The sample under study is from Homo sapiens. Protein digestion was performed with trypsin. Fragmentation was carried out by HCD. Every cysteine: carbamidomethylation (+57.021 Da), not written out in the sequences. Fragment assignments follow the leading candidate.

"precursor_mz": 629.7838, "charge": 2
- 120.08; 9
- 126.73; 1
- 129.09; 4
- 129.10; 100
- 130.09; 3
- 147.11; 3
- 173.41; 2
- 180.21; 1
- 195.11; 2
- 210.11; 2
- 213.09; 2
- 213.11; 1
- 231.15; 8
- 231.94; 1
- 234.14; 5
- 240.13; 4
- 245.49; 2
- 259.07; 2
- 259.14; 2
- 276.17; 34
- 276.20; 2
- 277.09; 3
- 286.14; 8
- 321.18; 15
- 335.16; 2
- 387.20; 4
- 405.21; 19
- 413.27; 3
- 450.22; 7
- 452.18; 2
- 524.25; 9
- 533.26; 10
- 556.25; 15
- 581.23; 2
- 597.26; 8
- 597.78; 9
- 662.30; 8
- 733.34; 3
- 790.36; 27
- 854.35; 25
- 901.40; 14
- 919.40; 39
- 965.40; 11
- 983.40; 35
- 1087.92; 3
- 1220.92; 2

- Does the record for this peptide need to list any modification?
  Yes. The peptide carries the following: oxidation on M7.

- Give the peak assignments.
  y1 147.11
y2 234.14
y3 321.18
y4 450.22
y5 597.26
y8 854.35
y9 983.40
y10 2+ 556.25
b2 276.17
b3 405.21
y1-H2O 129.10
y1-NH3 130.09
y6-CH4SO 662.30
y7-CH4SO 733.34
y8-CH4SO 790.36
y9-CH4SO 919.40
y9-H2O 965.40
y10-CH4SO 2+ 524.25
b2-NH3 259.14
b3-H2O 387.20
internal EM(+15.99)-H2O 259.07
internal EM(+15.99) 277.09
imm F 120.08

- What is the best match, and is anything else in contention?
  FKEGAEM(+15.99)ESSK [very high, 99%]

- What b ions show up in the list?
  b2 and b3.

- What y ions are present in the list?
  y1, y2, y3, y4, y5, y8, y9 and y10.